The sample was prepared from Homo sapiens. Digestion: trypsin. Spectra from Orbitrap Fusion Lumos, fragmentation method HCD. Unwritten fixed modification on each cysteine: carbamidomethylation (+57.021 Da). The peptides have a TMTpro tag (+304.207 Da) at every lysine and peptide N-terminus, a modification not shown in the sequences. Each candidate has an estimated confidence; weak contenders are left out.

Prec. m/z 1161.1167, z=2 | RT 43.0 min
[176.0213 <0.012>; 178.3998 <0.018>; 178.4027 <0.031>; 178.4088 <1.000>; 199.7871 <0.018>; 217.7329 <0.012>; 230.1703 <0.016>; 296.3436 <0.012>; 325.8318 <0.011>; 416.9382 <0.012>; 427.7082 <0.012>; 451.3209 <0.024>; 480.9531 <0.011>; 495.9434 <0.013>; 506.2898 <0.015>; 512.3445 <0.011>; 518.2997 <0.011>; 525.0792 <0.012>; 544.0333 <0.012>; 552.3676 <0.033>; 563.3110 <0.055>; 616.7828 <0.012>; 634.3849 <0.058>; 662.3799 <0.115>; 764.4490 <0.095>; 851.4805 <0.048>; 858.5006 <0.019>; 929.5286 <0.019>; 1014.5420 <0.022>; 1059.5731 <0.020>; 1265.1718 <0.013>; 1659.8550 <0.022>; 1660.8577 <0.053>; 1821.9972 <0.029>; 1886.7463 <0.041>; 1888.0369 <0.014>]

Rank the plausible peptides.
SNGVPVSNFTYSPDTK
Assignment confidence: very high

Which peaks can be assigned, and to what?
y1+ 451.3209, y2+ 552.3676, y4+ 764.4490, y5+ 851.4805, y6+ 1014.5420, y12+ 1659.8550, b2+ 506.2898, b3+ 563.3110, b4+ 662.3799, b6+ 858.5006, b8+ 1059.5731, a4+ 634.3849

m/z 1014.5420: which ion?
At m/z 1014.5420: y6+, corresponding to the last 6 residues (YSPDTK), charge 1+.

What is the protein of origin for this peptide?
Lysosomal alpha-glucosidase (GAA, P10253), residues 918 to 933.